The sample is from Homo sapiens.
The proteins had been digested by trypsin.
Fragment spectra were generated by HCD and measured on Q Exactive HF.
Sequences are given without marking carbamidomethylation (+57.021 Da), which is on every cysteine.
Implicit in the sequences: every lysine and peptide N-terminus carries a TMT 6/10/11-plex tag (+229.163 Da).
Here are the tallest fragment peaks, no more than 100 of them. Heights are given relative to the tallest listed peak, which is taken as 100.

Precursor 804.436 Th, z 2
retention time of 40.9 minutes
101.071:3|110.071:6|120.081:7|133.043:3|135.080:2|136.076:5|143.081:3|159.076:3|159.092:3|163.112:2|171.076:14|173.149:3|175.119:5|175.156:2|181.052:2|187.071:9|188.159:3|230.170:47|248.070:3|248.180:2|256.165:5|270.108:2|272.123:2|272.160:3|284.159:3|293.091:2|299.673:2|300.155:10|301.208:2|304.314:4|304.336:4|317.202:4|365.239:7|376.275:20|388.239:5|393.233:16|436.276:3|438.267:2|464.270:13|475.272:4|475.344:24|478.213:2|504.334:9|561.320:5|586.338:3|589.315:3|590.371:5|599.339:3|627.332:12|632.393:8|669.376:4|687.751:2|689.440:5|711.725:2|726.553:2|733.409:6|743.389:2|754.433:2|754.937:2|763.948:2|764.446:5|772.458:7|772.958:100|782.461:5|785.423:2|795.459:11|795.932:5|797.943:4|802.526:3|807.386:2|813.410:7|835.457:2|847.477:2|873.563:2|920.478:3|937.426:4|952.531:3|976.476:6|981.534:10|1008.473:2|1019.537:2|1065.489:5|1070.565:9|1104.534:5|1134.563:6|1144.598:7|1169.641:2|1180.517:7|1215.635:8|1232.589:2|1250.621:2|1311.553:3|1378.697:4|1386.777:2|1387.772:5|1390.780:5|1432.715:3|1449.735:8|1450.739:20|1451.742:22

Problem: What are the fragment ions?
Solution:
| m/z | ion |
|---|---|
| 101.07 | imm(Q) |
| 136.08 | imm(Y) |
| 159.09 | imm(W) |
| 230.17 | tag ion |
| 365.24 | a1 |
| 376.28 | y1 |
| 393.23 | b1 |
| 436.28 | a2 |
| 464.27 | b2 |
| 504.33 | y2 |
| 599.34 | a3 |
| 627.33 | b3 |
| 632.39 | y3 |
| 795.46 | y4 |
| 813.41 | b4 |
| 976.48 | b5 |
| 981.53 | y5 |
| 1104.53 | b6 |
| 1144.60 | y6 |
| 1215.64 | y7 |
| 1232.59 | b7 |

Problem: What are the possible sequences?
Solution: YAYWYQQK
Confidence: 99%

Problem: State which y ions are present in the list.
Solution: y1, y2, y3, y4, y5, y6 and y7.